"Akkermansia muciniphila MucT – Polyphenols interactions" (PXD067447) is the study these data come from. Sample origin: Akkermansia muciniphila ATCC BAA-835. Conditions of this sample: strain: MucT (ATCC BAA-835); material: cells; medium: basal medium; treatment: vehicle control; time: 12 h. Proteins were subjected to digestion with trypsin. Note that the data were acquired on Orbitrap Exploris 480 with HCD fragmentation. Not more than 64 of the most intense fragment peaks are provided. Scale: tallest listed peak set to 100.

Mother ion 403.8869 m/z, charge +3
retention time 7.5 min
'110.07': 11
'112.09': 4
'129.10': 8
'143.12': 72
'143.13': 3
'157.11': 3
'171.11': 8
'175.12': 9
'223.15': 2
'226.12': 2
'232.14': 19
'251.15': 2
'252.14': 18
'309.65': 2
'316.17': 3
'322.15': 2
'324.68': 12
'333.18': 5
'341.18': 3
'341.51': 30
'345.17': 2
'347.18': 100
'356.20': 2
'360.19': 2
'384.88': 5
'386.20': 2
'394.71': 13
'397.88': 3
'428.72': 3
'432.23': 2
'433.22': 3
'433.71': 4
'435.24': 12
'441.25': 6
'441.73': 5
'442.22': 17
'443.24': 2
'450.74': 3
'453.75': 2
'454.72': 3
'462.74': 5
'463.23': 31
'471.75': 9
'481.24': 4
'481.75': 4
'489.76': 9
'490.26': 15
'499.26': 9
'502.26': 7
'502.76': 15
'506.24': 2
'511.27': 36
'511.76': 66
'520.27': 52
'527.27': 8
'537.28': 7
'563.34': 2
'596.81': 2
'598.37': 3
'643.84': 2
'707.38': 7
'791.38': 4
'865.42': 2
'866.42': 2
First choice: GLPPRADRDGR
Estimated confidence: 99%
Mods: none
Formula: C49H84N20O16
Calculated mass: 1208.6374 Da
Precursor error: +1.2 ppm
Backbone bonds with an ion: 8 of 10
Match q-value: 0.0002
From protein: DUF4398 domain-containing protein (Amuc_1904, B2UNK2)
Protein positions: 181-191
Taxon: Akkermansia muciniphila
Neutral mass: 1208.639 Da
Explained peaks:
112.09: imm R-17
143.12: a2
157.11: y1-18
171.11: b2
175.12: y1
232.14: y2
252.14: y4^2+
309.65: y5^2+
345.17: y6^2+
347.18: y9^3+
384.88: y10^3+
397.88: precursor-18^3+
462.74: y8-18^2+
463.23: y8-17^2+
471.75: y8^2+
481.24: b9-17^2+
481.75: b9-17^2+ isotope
489.76: b9^2+
511.27: y9-18^2+
511.76: y9-17^2+
520.27: y9^2+
537.28: int(PPRAD)
707.38: b7